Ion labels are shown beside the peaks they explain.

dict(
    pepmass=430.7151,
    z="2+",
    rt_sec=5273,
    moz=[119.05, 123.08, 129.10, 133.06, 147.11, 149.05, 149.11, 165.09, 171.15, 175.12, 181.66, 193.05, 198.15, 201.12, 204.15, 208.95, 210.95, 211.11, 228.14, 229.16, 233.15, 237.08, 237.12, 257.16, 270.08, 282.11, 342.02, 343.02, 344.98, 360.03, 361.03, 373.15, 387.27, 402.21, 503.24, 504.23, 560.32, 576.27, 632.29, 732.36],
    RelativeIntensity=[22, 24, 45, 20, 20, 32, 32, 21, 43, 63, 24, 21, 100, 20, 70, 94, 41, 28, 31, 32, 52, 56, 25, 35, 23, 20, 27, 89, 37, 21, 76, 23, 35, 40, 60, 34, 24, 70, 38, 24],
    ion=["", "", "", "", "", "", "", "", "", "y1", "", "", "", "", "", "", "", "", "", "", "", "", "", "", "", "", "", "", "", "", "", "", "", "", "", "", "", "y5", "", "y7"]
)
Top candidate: GAGVTGENR - fairly high
Chemical formula: C33H57N13O14; Monoisotopic mass: 859.4148 Da; Error: +1.0 ppm; Intensity explained: 10%; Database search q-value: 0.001; Organism: Mycobacterium tuberculosis; Precursor neutral mass: 859.416 Da; Residues whose order the peaks leave open: G1-A2, G3-V4, T5-N8

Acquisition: Species sampled: Mycobacterium tuberculosis H37Rv. Protease used: trypsin. Instrument: Orbitrap Eclipse.